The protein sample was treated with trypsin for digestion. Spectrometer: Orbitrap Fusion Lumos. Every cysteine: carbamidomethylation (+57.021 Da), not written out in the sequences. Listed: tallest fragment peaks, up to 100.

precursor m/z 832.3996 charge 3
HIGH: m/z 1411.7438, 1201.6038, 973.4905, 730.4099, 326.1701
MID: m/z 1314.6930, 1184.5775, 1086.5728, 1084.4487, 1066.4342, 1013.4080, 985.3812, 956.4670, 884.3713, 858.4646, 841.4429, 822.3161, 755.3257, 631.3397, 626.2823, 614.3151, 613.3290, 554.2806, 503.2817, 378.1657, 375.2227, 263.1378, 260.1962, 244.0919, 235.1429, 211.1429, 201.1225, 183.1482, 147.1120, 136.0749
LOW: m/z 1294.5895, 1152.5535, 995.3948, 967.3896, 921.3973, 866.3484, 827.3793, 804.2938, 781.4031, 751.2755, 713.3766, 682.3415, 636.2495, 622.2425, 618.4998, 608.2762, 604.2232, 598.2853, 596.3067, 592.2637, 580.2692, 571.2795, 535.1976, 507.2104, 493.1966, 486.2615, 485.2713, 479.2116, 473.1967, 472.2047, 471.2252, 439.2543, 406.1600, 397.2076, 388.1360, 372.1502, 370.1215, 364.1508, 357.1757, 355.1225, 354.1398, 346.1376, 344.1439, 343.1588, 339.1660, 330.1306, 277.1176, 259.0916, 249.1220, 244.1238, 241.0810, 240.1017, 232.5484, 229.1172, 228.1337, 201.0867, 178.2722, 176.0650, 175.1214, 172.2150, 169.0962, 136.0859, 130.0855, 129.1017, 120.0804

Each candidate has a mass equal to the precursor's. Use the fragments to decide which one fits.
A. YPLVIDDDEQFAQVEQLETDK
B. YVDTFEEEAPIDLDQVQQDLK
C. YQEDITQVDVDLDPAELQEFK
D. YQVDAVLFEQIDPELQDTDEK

B - YVDTFEEEAPIDLDQVQQDLK. Totals of matched b and y ions: 1 for A, 21 for B, 2 for C and 1 for D.

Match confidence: 0.99
Assigned peaks:
- 147.1120: y1
- 260.1962: y2
- 375.2227: y3
- 503.2817: y4
- 631.3397: y5
- 730.4099: y6
- 858.4646: y7
- 973.4905: y8
- 1086.5728: y9
- 1201.6038: y10
- 1314.6930: y11
- 1411.7438: y12
- 263.1378: b2
- 378.1657: b3
- 479.2116: b4
- 626.2823: b5
- 755.3257: b6
- 884.3713: b7
- 1013.4080: b8
- 1084.4487: b9
- 1294.5895: b11
- 129.1017: y1-H2O
- 130.0855: y1-NH3
- 485.2713: y4-H2O
- 486.2615: y4-NH3
- 613.3290: y5-H2O
- 614.3151: y5-NH3
- 713.3766: y6-NH3
- 841.4429: y7-NH3
- 956.4670: y8-NH3
- 1184.5775: y10-NH3
- 608.2762: b5-H2O
- 866.3484: b7-H2O
- 995.3948: b8-H2O
- 1066.4342: b9-H2O
- 235.1429: a2
- 598.2853: a5
- 169.0962: internal AP
- 183.1482: internal PI-CO
- 201.0867: internal EA
- 201.1225: internal ID-CO
- 211.1429: internal PI
- 228.1337: internal QV
- 229.1172: internal ID
- 241.0810: internal EE-H2O
- 244.0919: internal DQ
- 249.1220: internal TF
- 259.0916: internal EE
- 277.1176: internal FE
- 326.1701: internal PID
- 330.1306: internal EEA
- 343.1588: internal DQV
- 344.1439: internal DLD
- 346.1376: internal DTF-H2O
- 357.1757: internal LDQ
- 364.1508: internal DTF
- 370.1215: internal EEE-H2O
- 372.1502: internal QQD
- 388.1360: internal EEE
- 397.2076: internal APID
- 406.1600: internal FEE
- 439.2543: internal PIDL
- 472.2047: internal DLDQ
- 507.2104: internal TFEE
- 554.2806: internal PIDLD
- 682.3415: internal PIDLDQ
- 120.0804: immonium F
- 136.0749: immonium Y